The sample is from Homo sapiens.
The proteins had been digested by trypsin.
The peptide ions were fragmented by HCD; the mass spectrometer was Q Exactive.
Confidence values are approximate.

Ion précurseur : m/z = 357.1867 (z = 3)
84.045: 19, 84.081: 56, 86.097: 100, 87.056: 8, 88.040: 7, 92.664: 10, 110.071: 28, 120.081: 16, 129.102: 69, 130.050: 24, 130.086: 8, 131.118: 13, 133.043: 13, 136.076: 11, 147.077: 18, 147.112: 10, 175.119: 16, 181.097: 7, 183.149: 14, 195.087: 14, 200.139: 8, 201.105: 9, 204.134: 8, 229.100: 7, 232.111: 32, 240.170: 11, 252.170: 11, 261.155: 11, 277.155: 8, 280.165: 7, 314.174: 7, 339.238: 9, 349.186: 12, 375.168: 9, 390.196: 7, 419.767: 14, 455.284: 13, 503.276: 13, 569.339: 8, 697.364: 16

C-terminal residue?
K (lysine).

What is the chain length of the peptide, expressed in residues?
A total of 10 residues.

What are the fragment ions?
147.112 (y1 +K), 204.134 (y2 +G), 261.155 (y3 +G), 390.196 (y4 +E), 503.276 (y5 +L), 697.364 (y7 +GH), 349.186 (y7++), 129.102 (y1-H2O), 130.086 (y1-NH3), 84.045 (immonium E-H2O), 84.081 (immonium K-NH3), 86.097 (immonium L/I), 110.071 (immonium H), 133.043 (immonium C(cam))

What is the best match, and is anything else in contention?
LC[Carbamidomethyl]VGHLEGGK (prob. 0.99)

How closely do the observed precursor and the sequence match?
With a calculated m/z of 357.1868, the error comes to -0.3 ppm.

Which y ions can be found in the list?
y1, y2, y3, y4, y5 and y7.

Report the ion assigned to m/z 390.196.
The peak at m/z 390.196 belongs to y4, i.e. the last 4 residues (EGGK), charge 1+.

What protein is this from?
Kallikrein-1 (KLK1, P06870), residues 198 to 207.